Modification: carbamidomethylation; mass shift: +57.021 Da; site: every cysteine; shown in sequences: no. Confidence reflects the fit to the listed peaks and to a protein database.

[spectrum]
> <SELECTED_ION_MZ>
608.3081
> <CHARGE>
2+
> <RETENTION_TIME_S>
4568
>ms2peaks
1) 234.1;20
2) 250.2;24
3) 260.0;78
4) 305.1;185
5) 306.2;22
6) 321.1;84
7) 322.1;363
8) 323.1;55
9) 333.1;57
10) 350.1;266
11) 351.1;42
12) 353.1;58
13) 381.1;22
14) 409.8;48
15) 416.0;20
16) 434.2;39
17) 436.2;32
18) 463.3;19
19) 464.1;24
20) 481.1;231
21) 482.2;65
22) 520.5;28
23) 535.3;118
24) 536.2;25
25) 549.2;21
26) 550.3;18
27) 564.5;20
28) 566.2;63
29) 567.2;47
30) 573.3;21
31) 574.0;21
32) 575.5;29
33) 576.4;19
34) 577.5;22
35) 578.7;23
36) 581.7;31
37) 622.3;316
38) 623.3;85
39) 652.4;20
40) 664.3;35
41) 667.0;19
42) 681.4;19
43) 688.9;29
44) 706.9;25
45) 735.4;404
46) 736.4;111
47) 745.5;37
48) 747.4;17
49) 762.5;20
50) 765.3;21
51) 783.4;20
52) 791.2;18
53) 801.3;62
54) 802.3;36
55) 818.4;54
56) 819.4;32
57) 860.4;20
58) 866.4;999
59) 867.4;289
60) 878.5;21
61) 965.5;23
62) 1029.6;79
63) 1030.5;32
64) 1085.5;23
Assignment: WYMISTISSK
Conf.: 99%
Alternative assignments: none in contention
PTMs: none
Bonds covered: 8 of 9
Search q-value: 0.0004
Source protein: Transcription termination/antitermination protein NusG (nusG, Q5ZZQ0)
Residues: 6-15
Protein's organism: Mesomycoplasma hyopneumoniae
Measured neutral mass: 1214.602 Da
Order not fixed by the main ion series: S9-K10
Matched peaks:
234.1	y2
321.1	y3
322.1	a2
350.1	b2
351.1	b2 isotope
434.2	y4
481.1	b3
482.2	b3 isotope
535.3	y5
536.2	y5 isotope
566.2	a4
622.3	y6
623.3	y6 isotope
681.4	b5
735.4	y7
736.4	y7 isotope
866.4	y8
867.4	y8 isotope
1029.6	y9
1030.5	y9 isotope

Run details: The study's record names Mesomycoplasma hyopneumoniae 232 and Mycoplasma feriruminatoris. The sample: strain: 232; material: cells; medium: Hayflick medium without glucose with 0.5% sodium pyruvate; time: 48 h growth. The digest was prepared with trypsin. Instrument: LTQ Orbitrap Velos (fragmentation by CID). Fragments were measured at unit resolution, so match them within 0.5 m/z.